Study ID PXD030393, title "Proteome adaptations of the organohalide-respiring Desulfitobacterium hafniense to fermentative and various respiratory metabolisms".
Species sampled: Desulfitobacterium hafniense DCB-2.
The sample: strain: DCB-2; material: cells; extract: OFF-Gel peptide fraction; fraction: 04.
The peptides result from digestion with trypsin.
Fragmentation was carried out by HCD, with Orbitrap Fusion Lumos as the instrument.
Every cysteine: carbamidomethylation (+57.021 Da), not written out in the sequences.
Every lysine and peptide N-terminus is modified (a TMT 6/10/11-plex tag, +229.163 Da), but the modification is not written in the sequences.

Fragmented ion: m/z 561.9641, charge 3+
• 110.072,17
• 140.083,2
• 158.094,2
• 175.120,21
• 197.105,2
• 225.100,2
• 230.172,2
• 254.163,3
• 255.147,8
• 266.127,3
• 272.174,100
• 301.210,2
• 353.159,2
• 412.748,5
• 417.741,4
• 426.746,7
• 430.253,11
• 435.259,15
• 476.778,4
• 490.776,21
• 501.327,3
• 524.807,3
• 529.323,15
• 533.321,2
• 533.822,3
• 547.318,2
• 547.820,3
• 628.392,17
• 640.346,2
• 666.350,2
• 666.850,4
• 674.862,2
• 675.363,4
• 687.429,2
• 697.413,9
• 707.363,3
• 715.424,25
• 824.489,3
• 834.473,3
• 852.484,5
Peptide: AEVVSHQIM[Oxidation]GDPR (0.99)
Modified residues: oxidation on M9 | Chemical formula: C68[13C]4H119N20[15N]O23S | Calculated monoisotopic mass: 1682.8613 Da | Precursor error: +5.4 ppm | Explained intensity: 86% | Taxon: Desulfitobacterium hafniense
Fragment ions:
• 110.072,17 [imm H]
• 140.083,2 [unassigned]
• 158.094,2 [y1-NH3]
• 175.120,21 [y1]
• 197.105,2 [internal-SH-CO]
• 225.100,2 [internal-SH]
• 230.172,2 [whole tag]
• 254.163,3 [y2-H2O]
• 255.147,8 [y2-NH3]
• 266.127,3 [internal-HQ]
• 272.174,100 [y2]
• 301.210,2 [b1]
• 353.159,2 [internal-SHQ]
• 412.748,5 [unassigned]
• 417.741,4 [b6-H2O++]
• 426.746,7 [b6++]
• 430.253,11 [b2]
• 435.259,15 [unassigned]
• 476.778,4 [unassigned]
• 490.776,21 [b7++]
• 501.327,3 [a3]
• 524.807,3 [unassigned]
• 529.323,15 [b3]
• 533.321,2 [unassigned]
• 533.822,3 [unassigned]
• 547.318,2 [b8++]
• 547.820,3 [b8++ 13C]
• 628.392,17 [b4]
• 640.346,2 [b10-H2O++]
• 666.350,2 [unassigned]
• 666.850,4 [unassigned]
• 674.862,2 [unassigned]
• 675.363,4 [unassigned]
• 687.429,2 [a5]
• 697.413,9 [b5-H2O]
• 707.363,3 [unassigned]
• 715.424,25 [b5]
• 824.489,3 [a6]
• 834.473,3 [b6-H2O]
• 852.484,5 [b6]